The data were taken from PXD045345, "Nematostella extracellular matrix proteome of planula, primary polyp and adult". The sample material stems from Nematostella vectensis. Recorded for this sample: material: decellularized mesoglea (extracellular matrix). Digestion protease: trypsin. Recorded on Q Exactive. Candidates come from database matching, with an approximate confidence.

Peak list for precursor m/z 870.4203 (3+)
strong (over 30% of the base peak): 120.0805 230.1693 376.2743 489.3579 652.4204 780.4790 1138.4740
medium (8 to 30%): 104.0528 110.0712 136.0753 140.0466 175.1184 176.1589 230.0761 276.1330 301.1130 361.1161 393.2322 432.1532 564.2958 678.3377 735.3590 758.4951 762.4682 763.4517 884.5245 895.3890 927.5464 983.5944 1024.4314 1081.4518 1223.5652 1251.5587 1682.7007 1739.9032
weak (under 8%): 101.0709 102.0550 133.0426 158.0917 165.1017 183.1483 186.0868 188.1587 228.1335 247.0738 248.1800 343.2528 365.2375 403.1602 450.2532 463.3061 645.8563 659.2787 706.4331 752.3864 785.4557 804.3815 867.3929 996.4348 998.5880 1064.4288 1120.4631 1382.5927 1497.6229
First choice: (tmt)-YGNNGC(cam)EGGLMDNAFQYIK(tmt) (high, 99%)
Chemical formula: C108[13C]8H175N27[15N]2O35S2 | Error: -2.5 ppm | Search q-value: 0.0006 | Protein's organism: Nematostella vectensis | Measured neutral mass: 2608.239 Da
Annotated peaks:
101.0709,Q immonium
102.0550,E immonium
104.0528,M immonium
120.0805,F immonium
133.0426,C(cam) immonium
136.0753,Y immonium
158.0917,internal NA-28
186.0868,internal NA
228.1335,internal GGL
230.0761,internal DN
230.1693,intact tag
247.0738,internal MD
276.1330,internal FQ
301.1130,internal DNA
361.1161,internal MDN
365.2375,a1
376.2743,y1
393.2322,b1
432.1532,internal MDNA
450.2532,b2
489.3579,y2
564.2958,b3
652.4204,y3
678.3377,b4
735.3590,b5
762.4682,y4-18
763.4517,y4-17
780.4790,y4
867.3929,a6
895.3890,b6
927.5464,y5
996.4348,a7
998.5880,y6
1024.4314,b7
1064.4288,b8-17
1081.4518,b8
1120.4631,b9-18
1138.4740,b9
1223.5652,a10
1251.5587,b10
1382.5927,b11
1497.6229,b12
1682.7007,b14